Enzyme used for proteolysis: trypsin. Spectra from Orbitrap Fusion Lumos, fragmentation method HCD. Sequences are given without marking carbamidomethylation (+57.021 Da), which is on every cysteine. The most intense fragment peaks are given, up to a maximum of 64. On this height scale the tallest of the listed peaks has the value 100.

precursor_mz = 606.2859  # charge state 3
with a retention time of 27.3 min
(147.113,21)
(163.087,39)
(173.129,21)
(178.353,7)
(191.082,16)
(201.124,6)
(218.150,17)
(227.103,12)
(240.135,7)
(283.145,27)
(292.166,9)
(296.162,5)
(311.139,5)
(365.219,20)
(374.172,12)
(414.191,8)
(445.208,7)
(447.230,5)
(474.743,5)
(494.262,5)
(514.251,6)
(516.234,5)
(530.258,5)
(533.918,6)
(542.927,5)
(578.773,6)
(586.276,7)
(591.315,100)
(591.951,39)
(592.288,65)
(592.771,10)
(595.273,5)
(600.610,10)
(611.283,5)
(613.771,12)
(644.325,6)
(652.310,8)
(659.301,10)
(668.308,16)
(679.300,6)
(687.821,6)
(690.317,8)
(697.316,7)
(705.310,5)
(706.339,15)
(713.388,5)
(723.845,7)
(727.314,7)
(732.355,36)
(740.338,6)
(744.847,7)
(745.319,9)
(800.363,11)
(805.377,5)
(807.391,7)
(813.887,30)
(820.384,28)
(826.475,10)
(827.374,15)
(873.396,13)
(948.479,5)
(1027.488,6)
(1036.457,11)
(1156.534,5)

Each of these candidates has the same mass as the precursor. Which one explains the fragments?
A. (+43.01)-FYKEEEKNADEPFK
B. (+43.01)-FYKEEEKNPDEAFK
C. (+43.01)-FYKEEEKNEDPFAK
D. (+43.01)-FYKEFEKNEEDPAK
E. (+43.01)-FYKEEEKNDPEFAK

The answer is E. b and y ions with a match: 11 for A, 13 for B, 14 for C, 9 for D and 16 for E.

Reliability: probable, 85%
Explained peaks:
m/z 591.315: y5
m/z 163.087: a1
m/z 732.355: y12++
m/z 813.887: y13++
m/z 820.384: y7
m/z 147.113: y1
m/z 365.219: y3
m/z 218.150: y2
m/z 668.308: y11++
m/z 191.082: b1
m/z 706.339: y6
m/z 227.103: int PE
m/z 613.771: b9++
m/z 374.172: int PEF
m/z 659.301: y11-H2O++
m/z 600.610: parent-NH3+++
m/z 292.166: int YK
m/z 723.845: y12-NH3++
m/z 445.208: int PEFA
m/z 201.124: y2-NH3
m/z 595.273: y10-NH3++
m/z 494.262: y4
m/z 948.479: y8
m/z 542.927: y13+++
m/z 530.258: y9-H2O++
m/z 474.743: y8++
m/z 516.234: int KEEE
m/z 296.162: y5++
m/z 805.377: y13-NH3++
m/z 611.283: b4